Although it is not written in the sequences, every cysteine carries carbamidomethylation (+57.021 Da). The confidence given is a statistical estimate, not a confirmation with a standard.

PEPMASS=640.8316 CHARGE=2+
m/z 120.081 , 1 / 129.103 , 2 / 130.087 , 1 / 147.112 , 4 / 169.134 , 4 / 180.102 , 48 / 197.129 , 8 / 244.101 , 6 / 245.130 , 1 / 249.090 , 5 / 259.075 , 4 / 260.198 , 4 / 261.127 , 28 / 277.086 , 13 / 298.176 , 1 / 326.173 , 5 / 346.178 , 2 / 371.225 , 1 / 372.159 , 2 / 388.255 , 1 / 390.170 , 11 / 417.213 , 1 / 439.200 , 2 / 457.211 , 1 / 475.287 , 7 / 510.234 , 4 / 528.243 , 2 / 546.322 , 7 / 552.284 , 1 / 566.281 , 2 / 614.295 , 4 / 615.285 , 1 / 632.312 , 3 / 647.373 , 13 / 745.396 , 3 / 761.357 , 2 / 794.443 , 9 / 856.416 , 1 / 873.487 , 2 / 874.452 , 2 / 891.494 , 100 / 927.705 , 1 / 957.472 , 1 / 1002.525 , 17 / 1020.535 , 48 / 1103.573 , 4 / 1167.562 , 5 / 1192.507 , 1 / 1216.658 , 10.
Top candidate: IM(ox)EPFTASQLK - likely, 65%; or LM(ox)EPFTASQLK - long shot, 35%
The sequence fits with Ile and with Leu.
Peak labels for the first candidate: F immonium (120.081), y1-18 (129.103), y1-17 (130.087), y1 (147.112), b2-64 (197.129), internal-PF (245.130), internal-M(ox)E-28 (249.090), internal-M(ox)E-18 (259.075), y2 (260.198), b2 (261.127), internal-M(ox)E (277.086), b3-64 (326.173), internal-PFT (346.178), y3-17 (371.225), b3-18 (372.159), y3 (388.255), b3 (390.170), internal-PFTA (417.213), y4 (475.287), y5 (546.322), precursor-17(2+) (632.312), y6 (647.373), y7 (794.443), y8-18 (873.487), y8 (891.494), b9-64 (957.472), y9-18 (1002.525), y9 (1020.535), y10-64 (1103.573), y10 (1167.562)

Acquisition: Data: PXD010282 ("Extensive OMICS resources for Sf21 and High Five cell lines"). Species listed for the study: Spodoptera frugiperda and Trichoplusia ni. Experimental condition: strain: High Five; material: cells; extract: tryptic peptides, high pH reversed-phase prefractionated; method: MaxQuant Andromeda peak list, HCD FTMS. Proteins were cut into peptides with trypsin. These are deconvoluted peaks, so an ion of higher charge, the precursor included, can appear at its 1+ m/z.